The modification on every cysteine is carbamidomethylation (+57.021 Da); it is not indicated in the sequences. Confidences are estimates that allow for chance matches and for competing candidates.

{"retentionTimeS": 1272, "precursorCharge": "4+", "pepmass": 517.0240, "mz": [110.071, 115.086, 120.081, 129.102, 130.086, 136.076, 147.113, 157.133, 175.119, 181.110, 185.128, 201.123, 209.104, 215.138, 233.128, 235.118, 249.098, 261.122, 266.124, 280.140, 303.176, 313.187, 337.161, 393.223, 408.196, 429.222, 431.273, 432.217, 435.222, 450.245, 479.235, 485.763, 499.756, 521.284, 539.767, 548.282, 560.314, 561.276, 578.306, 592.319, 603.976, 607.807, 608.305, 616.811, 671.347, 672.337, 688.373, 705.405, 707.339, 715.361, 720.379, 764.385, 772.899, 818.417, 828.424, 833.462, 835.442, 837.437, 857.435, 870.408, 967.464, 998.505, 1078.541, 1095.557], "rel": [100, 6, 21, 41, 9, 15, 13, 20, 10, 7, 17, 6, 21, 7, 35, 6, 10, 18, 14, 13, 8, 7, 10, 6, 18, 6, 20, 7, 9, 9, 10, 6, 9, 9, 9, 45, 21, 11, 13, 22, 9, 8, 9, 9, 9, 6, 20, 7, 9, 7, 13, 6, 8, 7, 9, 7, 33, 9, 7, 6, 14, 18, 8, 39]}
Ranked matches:
1. IAAHQALQHPYFQEQRK [high]
Chemical formula: C93H141N29O25; Calculated mass: 2064.0653 Da; Intensity explained: 81%; Bonds covered: 14 of 16; Measured neutral mass: 2064.067 Da
Peak assignments: 110.071 [immonium H] | 120.081 [immonium F] | 129.102 [y1-H2O+] | 130.086 [y1-NH3+] | 136.076 [immonium Y] | 147.113 [y1+] | 157.133 [a2+] | 181.110 [int. AH-CO] | 185.128 [b2+] | 209.104 [int. AH] | 233.128 [int. PY-CO] | 235.118 [int. HP] | 261.122 [int. PY] | 266.124 [int. HQ] | 280.140 [int. AAH] | 313.187 [int. QAL] | 337.161 [int. AHQ] | 393.223 [b4+] | 408.196 [int. AAHQ] | 431.273 [y3+] | 450.245 [int. HQAL] | 485.763 [b9++] | 499.756 [y7++] | 521.284 [b5+] | 539.767 [y8-NH3++] | 548.282 [y8++] | 560.314 [y4+] | 592.319 [b6+] | 603.976 [y14+++] | 607.807 [y9-H2O++] | 608.305 [y9-H2O++ iso1] | 616.811 [y9++] | 671.347 [y5-NH3+] | 688.373 [y5+] | 705.405 [b7+] | 764.385 [y12-NH3++] | 772.899 [y12++] | 818.417 [y6-NH3+] | 828.424 [y13-NH3++] | 833.462 [b8+] | 835.442 [y6+] | 998.505 [y7+] | 1078.541 [y8-NH3+] | 1095.557 [y8+]

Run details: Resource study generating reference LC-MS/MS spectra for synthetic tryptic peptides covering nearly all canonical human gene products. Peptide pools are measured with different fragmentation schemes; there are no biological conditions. Sample details: run type: standard. For these spectra the fragmentation method was HCD. Sample: chemically synthesised peptides.